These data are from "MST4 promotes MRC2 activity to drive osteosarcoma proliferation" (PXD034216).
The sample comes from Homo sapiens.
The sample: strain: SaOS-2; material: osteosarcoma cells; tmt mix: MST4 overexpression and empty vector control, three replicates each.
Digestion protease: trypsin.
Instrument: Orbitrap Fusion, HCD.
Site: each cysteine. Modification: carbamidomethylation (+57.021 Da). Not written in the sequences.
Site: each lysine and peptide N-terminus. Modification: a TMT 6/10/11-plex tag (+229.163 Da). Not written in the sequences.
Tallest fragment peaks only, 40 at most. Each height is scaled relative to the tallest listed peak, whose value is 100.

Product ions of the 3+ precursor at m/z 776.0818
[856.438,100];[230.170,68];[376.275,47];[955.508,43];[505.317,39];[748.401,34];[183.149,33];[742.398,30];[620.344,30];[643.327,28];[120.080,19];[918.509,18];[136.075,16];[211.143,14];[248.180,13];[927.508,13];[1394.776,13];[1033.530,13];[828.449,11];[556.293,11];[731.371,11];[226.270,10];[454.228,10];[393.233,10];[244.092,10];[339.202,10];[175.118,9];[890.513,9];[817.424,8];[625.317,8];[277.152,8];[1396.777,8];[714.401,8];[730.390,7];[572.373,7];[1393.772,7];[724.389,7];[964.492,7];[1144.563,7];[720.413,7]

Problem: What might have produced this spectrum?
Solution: YYSVNVPIQDGIQDEK (99%)

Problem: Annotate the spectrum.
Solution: 376.275 -> y1, 505.317 -> y2, 620.344 -> y3, 748.401 -> y4, 918.509 -> y6, 1033.530 -> y7, 393.233 -> b1, 556.293 -> b2, 643.327 -> b3, 742.398 -> b4, 856.438 -> b5, 955.508 -> b6, 730.390 -> y4-H2O, 731.371 -> y4-NH3, 1144.563 -> y8-NH3, 625.317 -> b3-H2O, 724.389 -> b4-H2O, 714.401 -> a4, 828.449 -> a5, 927.508 -> a6, 183.149 -> PI-CO internal, 211.143 -> PI internal, 244.092 -> QD internal, 339.202 -> PIQ internal, 454.228 -> PIQD internal, 136.075 -> immonium Y, 230.170 -> whole tag

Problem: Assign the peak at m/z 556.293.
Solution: That peak, m/z 556.293, is b2: the first 2 residues (YY), charge 1+.

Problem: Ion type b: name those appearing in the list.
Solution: b1, b2, b3, b4, b5 and b6.